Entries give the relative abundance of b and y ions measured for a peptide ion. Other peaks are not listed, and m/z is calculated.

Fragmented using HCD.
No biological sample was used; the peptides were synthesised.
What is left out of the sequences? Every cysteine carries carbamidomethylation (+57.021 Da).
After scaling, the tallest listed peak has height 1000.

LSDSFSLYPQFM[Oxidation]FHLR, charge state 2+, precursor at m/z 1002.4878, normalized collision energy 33
mz:175.119; rel:165; assignment:y1
mz:201.123; rel:316; assignment:b2
mz:288.203; rel:100; assignment:y2
mz:316.150; rel:107; assignment:b3
mz:403.182; rel:111; assignment:b4
mz:425.262; rel:100; assignment:y3
mz:546.276; rel:131; assignment:y8++
mz:550.251; rel:70; assignment:b5
mz:572.330; rel:80; assignment:y4
mz:627.808; rel:13; assignment:y9++
mz:637.283; rel:66; assignment:b6
mz:719.366; rel:30; assignment:y5
mz:750.367; rel:31; assignment:b7
mz:866.434; rel:70; assignment:y6
mz:994.493; rel:62; assignment:y7
mz:1091.546; rel:1000; assignment:y8
mz:1254.609; rel:301; assignment:y9
mz:1367.693; rel:95; assignment:y10
mz:1454.725; rel:144; assignment:y11
mz:1601.793; rel:24; assignment:y12

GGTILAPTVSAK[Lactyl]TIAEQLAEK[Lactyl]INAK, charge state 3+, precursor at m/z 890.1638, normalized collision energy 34
mz:147.113; rel:191; assignment:y1
mz:216.098; rel:274; assignment:b3
mz:218.150; rel:222; assignment:y2
mz:329.182; rel:409; assignment:b4
mz:332.193; rel:865; assignment:y3
mz:423.240; rel:20; assignment:y7++
mz:442.266; rel:177; assignment:b5
mz:445.277; rel:492; assignment:y4
mz:513.303; rel:292; assignment:b6
mz:608.333; rel:28; assignment:y10++
mz:610.356; rel:30; assignment:b7
mz:645.393; rel:433; assignment:y5
mz:711.404; rel:28; assignment:b8
mz:774.436; rel:497; assignment:y6
mz:845.473; rel:1000; assignment:y7
mz:897.504; rel:32; assignment:b10
mz:958.557; rel:458; assignment:y8
mz:1012.549; rel:40; assignment:b20++
mz:1078.594; rel:20; assignment:y19++
mz:1086.615; rel:256; assignment:y9
mz:1168.657; rel:34; assignment:b12
mz:1215.658; rel:368; assignment:y10
mz:1286.695; rel:634; assignment:y11
mz:1399.779; rel:229; assignment:y12
mz:1500.827; rel:252; assignment:y13
mz:1700.943; rel:85; assignment:y14
mz:1771.980; rel:35; assignment:y15
mz:1859.012; rel:80; assignment:y16

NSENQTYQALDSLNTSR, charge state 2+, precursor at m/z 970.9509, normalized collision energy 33
mz:175.119; rel:490; assignment:y1
mz:202.082; rel:435; assignment:b2
mz:262.151; rel:177; assignment:y2
mz:331.125; rel:225; assignment:b3
mz:363.199; rel:104; assignment:y3
mz:445.168; rel:226; assignment:b4
mz:477.242; rel:310; assignment:y4
mz:573.226; rel:161; assignment:b5
mz:590.326; rel:112; assignment:y5
mz:674.274; rel:84; assignment:b6
mz:677.358; rel:1000; assignment:y6
mz:792.385; rel:561; assignment:y7
mz:905.469; rel:483; assignment:y8
mz:976.506; rel:909; assignment:y9
mz:1104.564; rel:773; assignment:y10
mz:1267.628; rel:917; assignment:y11
mz:1368.675; rel:603; assignment:y12
mz:1496.734; rel:181; assignment:y13

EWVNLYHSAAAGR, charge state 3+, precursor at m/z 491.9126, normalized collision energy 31
mz:175.119; rel:302; assignment:y1
mz:187.611; rel:2; assignment:y4++
mz:232.140; rel:82; assignment:y2
mz:266.646; rel:4; assignment:y6++
mz:303.178; rel:102; assignment:y3
mz:316.129; rel:106; assignment:b2
mz:335.175; rel:774; assignment:y7++
mz:374.215; rel:207; assignment:y4
mz:415.198; rel:21; assignment:b3
mz:416.707; rel:537; assignment:y8++
mz:445.252; rel:375; assignment:y5
mz:473.249; rel:348; assignment:y9++
mz:530.270; rel:827; assignment:y10++
mz:532.284; rel:1000; assignment:y6
mz:579.804; rel:510; assignment:y11++
mz:650.309; rel:1; assignment:b12++
mz:669.343; rel:853; assignment:y7
mz:672.844; rel:12; assignment:y12++
mz:805.388; rel:4; assignment:b6
mz:832.406; rel:385; assignment:y8
mz:945.490; rel:81; assignment:y9
mz:1059.533; rel:20; assignment:y10
mz:1158.601; rel:3; assignment:y11

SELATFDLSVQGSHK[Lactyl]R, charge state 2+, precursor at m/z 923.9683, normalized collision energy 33
mz:175.119; rel:529; assignment:y1
mz:217.082; rel:874; assignment:b2
mz:330.166; rel:602; assignment:b3
mz:375.235; rel:83; assignment:y2
mz:401.203; rel:191; assignment:b4
mz:502.251; rel:90; assignment:b5
mz:512.294; rel:101; assignment:y3
mz:599.326; rel:73; assignment:y4
mz:656.347; rel:452; assignment:y5
mz:723.870; rel:185; assignment:y12++
mz:759.389; rel:109; assignment:y13++
mz:784.406; rel:485; assignment:y6
mz:883.474; rel:448; assignment:y7
mz:970.506; rel:1000; assignment:y8
mz:1083.591; rel:511; assignment:y9
mz:1198.617; rel:873; assignment:y10
mz:1345.686; rel:847; assignment:y11
mz:1446.734; rel:634; assignment:y12
mz:1517.771; rel:342; assignment:y13

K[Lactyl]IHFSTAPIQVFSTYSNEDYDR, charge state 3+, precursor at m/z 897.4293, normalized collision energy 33
mz:175.119; rel:473; assignment:y1
mz:290.146; rel:44; assignment:y2
mz:314.207; rel:78; assignment:b2
mz:429.229; rel:106; assignment:b7++
mz:451.266; rel:137; assignment:b3
mz:453.209; rel:231; assignment:y3
mz:477.756; rel:293; assignment:b8++
mz:534.298; rel:220; assignment:b9++
mz:568.236; rel:100; assignment:y4
mz:598.327; rel:323; assignment:b10++
mz:598.335; rel:323; assignment:b4
mz:647.861; rel:169; assignment:b11++
mz:685.367; rel:53; assignment:b5
mz:697.279; rel:51; assignment:y5
mz:786.414; rel:65; assignment:b6
mz:811.322; rel:183; assignment:y6
mz:857.452; rel:1000; assignment:b7
mz:898.354; rel:404; assignment:y7
mz:1061.417; rel:466; assignment:y8
mz:1067.588; rel:402; assignment:b9
mz:1162.465; rel:282; assignment:y9
mz:1195.647; rel:173; assignment:b10
mz:1249.497; rel:518; assignment:y10
mz:1294.715; rel:59; assignment:b11
mz:1396.565; rel:385; assignment:y11
mz:1495.634; rel:135; assignment:y12

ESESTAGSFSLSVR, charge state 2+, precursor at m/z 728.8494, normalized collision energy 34
mz:175.119; rel:825; assignment:y1
mz:217.082; rel:327; assignment:b2
mz:274.187; rel:82; assignment:y2
mz:346.124; rel:78; assignment:b3
mz:361.219; rel:105; assignment:y3
mz:561.336; rel:212; assignment:y5
mz:708.404; rel:143; assignment:y6
mz:795.436; rel:249; assignment:y7
mz:852.457; rel:1000; assignment:y8
mz:923.495; rel:804; assignment:y9
mz:1024.542; rel:317; assignment:y10
mz:1111.574; rel:279; assignment:y11

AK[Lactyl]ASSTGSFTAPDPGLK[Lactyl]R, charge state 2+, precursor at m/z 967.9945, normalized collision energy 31
mz:175.119; rel:120; assignment:y1
mz:272.160; rel:390; assignment:b2
mz:343.198; rel:233; assignment:b3
mz:375.235; rel:67; assignment:y2
mz:430.230; rel:56; assignment:b4
mz:488.319; rel:14; assignment:y3
mz:517.262; rel:13; assignment:b5
mz:545.341; rel:20; assignment:y4
mz:587.317; rel:5; assignment:y10++
mz:642.393; rel:1000; assignment:y5
mz:675.331; rel:25; assignment:b7
mz:753.383; rel:1; assignment:y14++
mz:757.420; rel:17; assignment:y6
mz:762.363; rel:6; assignment:b8
mz:854.473; rel:303; assignment:y7
mz:925.510; rel:140; assignment:y8
mz:1010.479; rel:13; assignment:b10
mz:1026.558; rel:137; assignment:y9
mz:1081.516; rel:11; assignment:b11
mz:1173.626; rel:78; assignment:y10
mz:1260.658; rel:20; assignment:y11
mz:1293.596; rel:5; assignment:b13
mz:1317.680; rel:68; assignment:y12
mz:1418.727; rel:41; assignment:y13
mz:1447.670; rel:1; assignment:b15
mz:1505.759; rel:38; assignment:y14
mz:1592.792; rel:34; assignment:y15
mz:1663.829; rel:29; assignment:y16